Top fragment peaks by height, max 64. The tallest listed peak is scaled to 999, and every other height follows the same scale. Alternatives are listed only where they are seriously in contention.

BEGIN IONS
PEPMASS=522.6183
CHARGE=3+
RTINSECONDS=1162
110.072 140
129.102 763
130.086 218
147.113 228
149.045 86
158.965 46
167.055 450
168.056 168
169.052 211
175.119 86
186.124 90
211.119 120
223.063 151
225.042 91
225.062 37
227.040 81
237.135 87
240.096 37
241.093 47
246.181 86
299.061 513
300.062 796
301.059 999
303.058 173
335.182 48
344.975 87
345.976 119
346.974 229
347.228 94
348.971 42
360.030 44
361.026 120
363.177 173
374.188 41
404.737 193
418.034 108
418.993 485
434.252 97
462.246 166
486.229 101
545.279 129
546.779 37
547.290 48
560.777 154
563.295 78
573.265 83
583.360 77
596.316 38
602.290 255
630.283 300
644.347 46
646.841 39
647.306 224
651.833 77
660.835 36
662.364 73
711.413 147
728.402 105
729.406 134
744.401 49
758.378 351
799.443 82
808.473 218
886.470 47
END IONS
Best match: AREESGKPGAHVTVK
How sure: 99%
PTMs: none | Formula: C66H112N22O22 | Precursor mass error: +0.6 ppm | Explained intensity: 38% | Protein match: Heterogeneous nuclear ribonucleoproteins A2/B1 (HNRNPA2B1, P22626) | Residues: 98-112 | Species: Homo sapiens | Precursor neutral mass: 1564.833 Da
Fragment matches: 110.072 H immonium; 129.102 y1-H2O; 130.086 y1-NH3; 147.113 y1; 211.119 b2-NH3; 246.181 y2; 347.228 y3; 363.177 internal-PGAH; 404.737 y8 2+; 462.246 internal-PGAHV; 486.229 b4; 560.777 b11 2+; 563.295 internal-PGAHVT; 573.265 b5; 583.360 y5; 602.290 a6; 630.283 b6; 651.833 b13-H2O 2+; 660.835 b13 2+; 711.413 y7; 758.378 b7; 808.473 y8

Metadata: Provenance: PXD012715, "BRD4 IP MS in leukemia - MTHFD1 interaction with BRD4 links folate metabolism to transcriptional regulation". Taxonomy: Homo sapiens. Experimental condition: material: nuclear extract of leukemia cells; treatment: anti-BRD4 pull-down; extract: BRD4 immunopurification, on-bead digest. Peptides were generated by digestion with trypsin. Instrument: Q Exactive, HCD.